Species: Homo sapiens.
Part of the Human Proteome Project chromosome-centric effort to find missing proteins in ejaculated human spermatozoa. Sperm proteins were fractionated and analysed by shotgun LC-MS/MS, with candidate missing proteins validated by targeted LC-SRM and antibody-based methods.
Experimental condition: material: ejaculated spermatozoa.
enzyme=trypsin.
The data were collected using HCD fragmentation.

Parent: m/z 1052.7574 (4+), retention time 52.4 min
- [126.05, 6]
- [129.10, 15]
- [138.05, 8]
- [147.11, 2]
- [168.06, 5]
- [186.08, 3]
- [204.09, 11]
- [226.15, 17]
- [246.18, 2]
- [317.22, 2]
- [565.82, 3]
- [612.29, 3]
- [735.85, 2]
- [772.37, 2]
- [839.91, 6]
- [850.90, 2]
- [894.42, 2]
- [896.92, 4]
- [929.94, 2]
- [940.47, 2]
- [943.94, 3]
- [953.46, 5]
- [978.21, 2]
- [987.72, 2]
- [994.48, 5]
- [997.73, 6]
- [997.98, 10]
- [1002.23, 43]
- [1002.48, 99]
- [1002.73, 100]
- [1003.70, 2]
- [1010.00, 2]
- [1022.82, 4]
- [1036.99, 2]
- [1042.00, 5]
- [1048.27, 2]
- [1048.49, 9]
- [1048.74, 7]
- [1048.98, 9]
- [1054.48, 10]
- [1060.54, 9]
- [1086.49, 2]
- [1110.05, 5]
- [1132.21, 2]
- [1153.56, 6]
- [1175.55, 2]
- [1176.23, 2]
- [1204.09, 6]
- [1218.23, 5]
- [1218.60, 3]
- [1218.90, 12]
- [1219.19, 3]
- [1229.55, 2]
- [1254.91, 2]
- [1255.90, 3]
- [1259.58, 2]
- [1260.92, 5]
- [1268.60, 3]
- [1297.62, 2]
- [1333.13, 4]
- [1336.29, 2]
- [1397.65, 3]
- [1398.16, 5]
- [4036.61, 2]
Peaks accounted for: 147.11 is y1, 246.18 is y2, 317.22 is y3, 565.82 is y10++, 896.92 is y16++, 953.46 is y17++, 1010.00 is y18++, 1060.54 is y19++, 1110.05 is y20++, 1153.56 is y21++, 1204.09 is y22++, 1333.13 is y24++, 1397.65 is y25++, 1022.82 is y28+++, 1132.21 is y31+++, 1218.23 is y33+++, 1260.92 is y34+++, 1002.23 is y36++++, 1229.55 is b11, 772.37 is b14++, 129.10 is y1-H2O, 1268.60 is b12-H2O, 1086.49 is b20-H2O++, 1048.27 is prec-H2O++++, 1048.49 is prec-NH3++++, 1002.48 is y36++++ 13C, 1002.73 is y36++++ 13C2, 1048.74 is prec-NH3++++ 13C, 1398.16 is y25++ 13C
Assignment: SDPKQEESQISGKEEETSVTILDSSEEDKEKEEVAAVK
Match confidence: highly likely, 90%
Molecular formula: C174H287N45O75
Calculated monoisotopic mass: 4207.0027 Da
Precursor error: -0.5 ppm
Intensity explained: 69%
Bond coverage: 19 of 37
Taxon: Homo sapiens
Neutral mass: 4207.000 Da
Residues the ladder does not order: S1-D2, P3-K4, S8-I10, G12-K13, D23-D28, K29-A35